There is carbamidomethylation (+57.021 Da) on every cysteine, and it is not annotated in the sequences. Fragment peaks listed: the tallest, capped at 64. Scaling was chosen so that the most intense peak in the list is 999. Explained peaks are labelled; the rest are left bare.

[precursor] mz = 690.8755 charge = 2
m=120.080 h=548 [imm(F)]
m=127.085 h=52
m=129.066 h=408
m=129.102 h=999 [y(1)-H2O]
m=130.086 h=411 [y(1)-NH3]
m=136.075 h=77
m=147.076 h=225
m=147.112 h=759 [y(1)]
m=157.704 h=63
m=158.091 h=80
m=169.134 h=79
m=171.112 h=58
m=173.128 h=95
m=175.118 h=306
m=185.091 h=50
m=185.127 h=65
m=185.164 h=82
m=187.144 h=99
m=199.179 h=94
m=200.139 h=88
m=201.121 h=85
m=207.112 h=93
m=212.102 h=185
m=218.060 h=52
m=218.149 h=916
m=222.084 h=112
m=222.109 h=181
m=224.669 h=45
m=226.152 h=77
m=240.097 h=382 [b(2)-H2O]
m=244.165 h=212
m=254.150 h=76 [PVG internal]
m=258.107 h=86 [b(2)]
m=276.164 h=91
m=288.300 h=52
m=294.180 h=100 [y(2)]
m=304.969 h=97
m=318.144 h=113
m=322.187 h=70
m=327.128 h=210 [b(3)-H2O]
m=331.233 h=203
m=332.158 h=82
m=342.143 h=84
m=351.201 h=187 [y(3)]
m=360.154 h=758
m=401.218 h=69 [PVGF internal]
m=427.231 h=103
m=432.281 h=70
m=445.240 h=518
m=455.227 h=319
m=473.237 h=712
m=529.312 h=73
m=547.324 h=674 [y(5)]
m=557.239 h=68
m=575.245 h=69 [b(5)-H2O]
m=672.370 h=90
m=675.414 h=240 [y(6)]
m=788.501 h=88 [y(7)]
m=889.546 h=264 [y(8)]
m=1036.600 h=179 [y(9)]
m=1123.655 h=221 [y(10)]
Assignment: EQSFTIKPVGFK
Assignment confidence: firm
Modified residues: none | Theoretical neutral mass: 1379.7449 Da | Precursor mass error: -6.1 ppm | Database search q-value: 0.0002 | Observed mass: 1379.736 Da | Residues whose order the peaks leave open: E1-Q2, P8-V9

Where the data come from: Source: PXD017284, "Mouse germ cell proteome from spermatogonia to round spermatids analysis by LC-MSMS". Source species: Mus musculus. Recorded for this sample: material: male germ cells; fraction: fraction 4. The digesting enzyme was trypsin. Acquisition: HCD on Q Exactive HF.